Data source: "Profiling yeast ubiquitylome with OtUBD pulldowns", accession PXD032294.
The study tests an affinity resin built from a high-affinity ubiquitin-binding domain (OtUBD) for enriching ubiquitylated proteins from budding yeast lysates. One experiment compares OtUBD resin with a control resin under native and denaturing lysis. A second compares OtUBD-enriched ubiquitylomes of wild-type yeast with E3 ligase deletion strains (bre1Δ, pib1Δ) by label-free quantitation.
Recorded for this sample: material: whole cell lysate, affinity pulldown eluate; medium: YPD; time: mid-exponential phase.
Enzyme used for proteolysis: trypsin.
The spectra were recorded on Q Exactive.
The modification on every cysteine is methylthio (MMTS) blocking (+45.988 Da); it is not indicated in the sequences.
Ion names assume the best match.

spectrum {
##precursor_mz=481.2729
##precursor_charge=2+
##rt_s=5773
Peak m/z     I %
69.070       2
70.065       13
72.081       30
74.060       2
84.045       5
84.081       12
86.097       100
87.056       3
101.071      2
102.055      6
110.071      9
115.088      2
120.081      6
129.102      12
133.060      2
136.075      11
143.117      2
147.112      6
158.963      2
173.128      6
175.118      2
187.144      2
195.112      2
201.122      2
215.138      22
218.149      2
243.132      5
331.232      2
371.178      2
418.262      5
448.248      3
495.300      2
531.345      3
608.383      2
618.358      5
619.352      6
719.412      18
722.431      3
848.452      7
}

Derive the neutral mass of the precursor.
960.531 Da = 2 × (m/z − 1.00728).

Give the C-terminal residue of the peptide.
The residue is lysine (K).

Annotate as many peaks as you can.
E-H2O immonium: 84.045
K-NH3 immonium: 84.081
L/I immonium: 86.097
E immonium: 102.055
y1-H2O: 129.102
y1: 147.112
y2-NH3: 201.122
a2: 215.138
y2: 218.149
b2: 243.132
y3: 331.232
y4: 418.262
y5: 531.345
y7: 719.412
y8: 848.452

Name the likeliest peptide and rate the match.
IEGMLSLAK (0.99)

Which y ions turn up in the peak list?
y1, y2, y3, y4, y5, y7 and y8.

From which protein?
tRNA (guanine(26)-N(2))-dimethyltransferase, mitochondrial (TRM1, P15565), residues 418 to 426.

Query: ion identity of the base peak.
m/z: 86.097 | Ion: L/I immonium | Description: the immonium ion of leucine or isoleucine

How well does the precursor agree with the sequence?
Calculated m/z 481.2730 implies an error of -0.2 ppm.